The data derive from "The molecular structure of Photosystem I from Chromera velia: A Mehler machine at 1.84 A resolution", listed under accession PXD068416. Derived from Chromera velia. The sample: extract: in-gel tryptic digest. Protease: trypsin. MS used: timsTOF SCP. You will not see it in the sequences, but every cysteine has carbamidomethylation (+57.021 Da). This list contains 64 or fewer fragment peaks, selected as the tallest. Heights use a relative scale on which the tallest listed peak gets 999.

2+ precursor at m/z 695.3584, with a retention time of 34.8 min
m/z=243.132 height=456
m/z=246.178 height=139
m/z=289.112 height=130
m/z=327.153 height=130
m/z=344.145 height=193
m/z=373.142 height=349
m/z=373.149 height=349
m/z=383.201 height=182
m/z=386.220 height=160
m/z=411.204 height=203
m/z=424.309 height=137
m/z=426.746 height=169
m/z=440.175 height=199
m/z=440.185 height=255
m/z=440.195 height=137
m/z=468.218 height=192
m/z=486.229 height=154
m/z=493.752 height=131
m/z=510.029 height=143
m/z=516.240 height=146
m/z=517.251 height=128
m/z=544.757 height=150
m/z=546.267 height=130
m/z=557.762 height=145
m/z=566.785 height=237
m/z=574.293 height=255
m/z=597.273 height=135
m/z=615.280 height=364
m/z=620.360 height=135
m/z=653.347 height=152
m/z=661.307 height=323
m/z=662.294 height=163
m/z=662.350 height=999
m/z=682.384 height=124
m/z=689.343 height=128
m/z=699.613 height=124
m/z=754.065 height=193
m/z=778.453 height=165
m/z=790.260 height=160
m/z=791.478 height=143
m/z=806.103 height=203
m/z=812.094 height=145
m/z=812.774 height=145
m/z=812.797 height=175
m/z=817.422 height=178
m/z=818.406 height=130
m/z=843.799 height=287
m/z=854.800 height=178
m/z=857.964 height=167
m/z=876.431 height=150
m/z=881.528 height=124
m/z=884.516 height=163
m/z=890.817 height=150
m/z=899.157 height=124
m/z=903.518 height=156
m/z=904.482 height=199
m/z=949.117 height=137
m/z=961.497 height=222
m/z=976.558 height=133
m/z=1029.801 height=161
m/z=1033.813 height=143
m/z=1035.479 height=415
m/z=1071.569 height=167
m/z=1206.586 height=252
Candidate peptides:
#1 ELWGEIPGFDVK | 0.99
Mods: none
Molecular formula: C66H96N14O19
Calculated mass: 1388.6976 Da
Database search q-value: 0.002
Observed mass: 1388.702 Da
Residues whose order the peaks leave open: E1-L2, P7-D10, V11-K12
Fragment matches:
| m/z | ion |
|---|---|
| 243.132 | b2 |
| 246.178 | y2 |
| 373.149 | internal-WGE |
| 411.204 | b3-H2O |
| 468.218 | b4-H2O |
| 486.229 | b4 |
| 516.240 | internal-PGFDV |
| 574.293 | y10(2+) |
| 597.273 | b5-H2O |
| 615.280 | b5 |
| 662.350 | y6 |
| 904.482 | y8 |
| 961.497 | y9 |